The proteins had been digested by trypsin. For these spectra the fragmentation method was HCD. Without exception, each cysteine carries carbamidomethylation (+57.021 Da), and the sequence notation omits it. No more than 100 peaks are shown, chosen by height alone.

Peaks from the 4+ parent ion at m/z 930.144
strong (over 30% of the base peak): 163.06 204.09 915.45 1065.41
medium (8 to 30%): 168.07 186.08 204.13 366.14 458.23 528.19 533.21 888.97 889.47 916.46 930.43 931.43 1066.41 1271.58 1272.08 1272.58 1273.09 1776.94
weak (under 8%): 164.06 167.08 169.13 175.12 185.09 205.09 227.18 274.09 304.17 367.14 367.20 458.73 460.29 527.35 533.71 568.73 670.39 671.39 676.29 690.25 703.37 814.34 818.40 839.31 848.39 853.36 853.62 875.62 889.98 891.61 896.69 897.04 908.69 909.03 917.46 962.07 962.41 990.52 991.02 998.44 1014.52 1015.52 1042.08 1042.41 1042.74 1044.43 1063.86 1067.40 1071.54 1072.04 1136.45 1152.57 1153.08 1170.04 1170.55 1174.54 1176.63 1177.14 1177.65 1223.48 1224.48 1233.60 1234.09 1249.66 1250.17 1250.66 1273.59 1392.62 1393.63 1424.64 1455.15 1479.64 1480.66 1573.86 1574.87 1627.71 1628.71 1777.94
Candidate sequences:
* GLTFQQN[Glycan:HexNAc2Hex6]ASSMCVPDQDTAIR, 0.90
Calculated monoisotopic mass: 3716.5439 Da
Share of listed intensity explained: 51%
Backbone bonds with an ion: 9 of 20
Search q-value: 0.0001
Observed mass: 3716.547 Da
Marked peaks: HexNAc-2H2O 168.07, y1 175.12, HexNAc-H2O 186.08, HexNAc 204.09, HexNAc M+1 205.09, HexHexNAc 366.14, HexHexNAc M+1 367.14, y8(2+) 458.23, y8(2+) M+1 458.73, y4 460.29, Hex2HexNAc 528.19, y6 703.37, y7 818.40, y8 915.45, y8 M+1 916.46, y8 M+2 917.46, y9 1014.52, y9 M+1 1015.52, Y0(2+) 1170.04, Y0(2+) M+1 1170.55, y10 1174.54, Y1(2+) 1271.58, Y1(2+) M+1 1272.08, Y1(2+) M+2 1272.58, Y1(2+) M+3 1273.09, y12 1392.62, y12 M+1 1393.63, b13 1424.64, y13 1479.64